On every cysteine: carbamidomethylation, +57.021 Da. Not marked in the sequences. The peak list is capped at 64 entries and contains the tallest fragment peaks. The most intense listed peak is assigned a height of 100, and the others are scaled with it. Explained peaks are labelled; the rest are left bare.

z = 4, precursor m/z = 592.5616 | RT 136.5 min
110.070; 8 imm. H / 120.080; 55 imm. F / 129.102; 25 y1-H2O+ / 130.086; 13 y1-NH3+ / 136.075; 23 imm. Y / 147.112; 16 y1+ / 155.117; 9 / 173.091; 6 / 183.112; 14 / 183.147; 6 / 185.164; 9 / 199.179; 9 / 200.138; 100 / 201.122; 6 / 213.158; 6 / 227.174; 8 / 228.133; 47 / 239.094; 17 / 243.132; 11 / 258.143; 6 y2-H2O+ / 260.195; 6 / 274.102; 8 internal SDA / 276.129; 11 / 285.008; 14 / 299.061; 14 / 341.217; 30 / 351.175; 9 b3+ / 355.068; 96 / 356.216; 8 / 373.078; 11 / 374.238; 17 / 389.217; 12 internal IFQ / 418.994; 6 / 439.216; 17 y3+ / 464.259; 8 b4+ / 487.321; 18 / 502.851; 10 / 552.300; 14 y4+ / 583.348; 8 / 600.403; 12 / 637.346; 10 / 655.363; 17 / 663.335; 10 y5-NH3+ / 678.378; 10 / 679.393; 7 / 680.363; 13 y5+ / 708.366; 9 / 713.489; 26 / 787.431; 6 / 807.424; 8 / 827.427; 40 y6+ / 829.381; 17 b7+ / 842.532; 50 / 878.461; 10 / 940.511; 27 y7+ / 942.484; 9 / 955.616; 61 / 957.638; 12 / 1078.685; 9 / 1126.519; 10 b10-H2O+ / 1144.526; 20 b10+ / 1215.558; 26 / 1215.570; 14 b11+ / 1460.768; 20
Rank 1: VNHLYSDLSDALVIFQLYEK (confident)
Mods: none; Backbone bonds with an ion: 11 of 19; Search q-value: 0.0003; Species: Homo sapiens; Observed mass: 2366.217 Da; Stretches of unproven order: V1-H3, Y5-D7, L8-D10, L12-V13, Y18-E19

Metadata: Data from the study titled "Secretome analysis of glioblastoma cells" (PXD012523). Organism: Homo sapiens. Conditions of this sample: strain: LN308 glioblastoma cell line; material: conditioned medium (secretome); medium: serum-free DMEM; extract: ethanol-precipitated proteins, tryptic digest. The enzyme used for digestion was trypsin. Acquisition instrument: Q Exactive.